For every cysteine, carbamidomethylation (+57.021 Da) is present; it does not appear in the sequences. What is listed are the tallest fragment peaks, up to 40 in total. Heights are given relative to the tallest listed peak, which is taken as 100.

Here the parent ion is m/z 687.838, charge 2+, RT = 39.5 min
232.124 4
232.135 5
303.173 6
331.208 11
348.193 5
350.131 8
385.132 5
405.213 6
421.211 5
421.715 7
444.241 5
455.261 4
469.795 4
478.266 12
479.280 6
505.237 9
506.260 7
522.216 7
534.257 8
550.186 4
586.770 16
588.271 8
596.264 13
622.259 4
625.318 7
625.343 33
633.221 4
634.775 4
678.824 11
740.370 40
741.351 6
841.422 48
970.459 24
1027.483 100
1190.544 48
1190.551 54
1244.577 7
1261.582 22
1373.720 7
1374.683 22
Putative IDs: {"IAYGETDFFVGR": "high, 99%"}
Formula: C64H91N15O19
Calculated mass: 1373.6616 Da
Intensity explained: 65%
Source protein: Magnesium and cobalt transport protein CorA (CCNA_03285, A0A0H3CBZ0)
Location: 93-104
Taxon: Caulobacter vibrioides
Order not fixed by the main ion series: V10-R12
What each peak is: 331.208 = y3, 348.193 = b3, 405.213 = b4, 421.211 = y7^2, 505.237 = y9-18^2, 506.260 = a5, 534.257 = b5, 586.770 = y10-18^2, 625.343 = y5, 678.824 = parent-18^2, 740.370 = y6, 841.422 = y7, 970.459 = y8, 1027.483 = y9, 1190.544 = y10, 1261.582 = y11

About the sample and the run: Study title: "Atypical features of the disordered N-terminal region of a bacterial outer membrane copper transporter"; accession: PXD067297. Sample: Caulobacter vibrioides NA1000. Sample conditions: strain: NA1000; medium: PYE. Digest: trypsin. Acquired on timsTOF Pro.